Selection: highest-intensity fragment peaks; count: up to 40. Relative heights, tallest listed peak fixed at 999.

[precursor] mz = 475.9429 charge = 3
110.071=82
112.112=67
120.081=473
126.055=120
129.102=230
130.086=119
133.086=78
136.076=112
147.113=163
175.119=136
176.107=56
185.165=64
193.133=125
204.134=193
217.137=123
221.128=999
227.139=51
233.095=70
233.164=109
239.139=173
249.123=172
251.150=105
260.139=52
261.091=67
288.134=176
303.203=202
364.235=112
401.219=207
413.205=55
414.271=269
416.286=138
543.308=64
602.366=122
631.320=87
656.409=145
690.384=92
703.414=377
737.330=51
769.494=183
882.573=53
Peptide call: (+42.01)-QLEMILNKPGLK (85%)
Modifications: acetylation on the N-terminus | Formula: C64H112N16O18S | Monoisotopic mass: 1424.8061 Da | Matched intensity: 19% | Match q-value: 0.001 | Order taken from the database: Q1-E3, N7-K8, P9-L11
Annotated peaks: {"y1": 147.113, "y4": 414.271, "y6": 656.409, "y7": 769.494, "y8": 882.573, "b3": 413.205, "y1-H2O": 129.102, "y1-NH3": 130.086}

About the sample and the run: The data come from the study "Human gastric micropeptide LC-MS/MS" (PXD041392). Sample organism: Homo sapiens. Recorded for this sample: extract: 3-10 kDa ultrafiltration fraction. The proteins underwent trypsin digestion. Instrument: Orbitrap Fusion Lumos; fragmentation: HCD.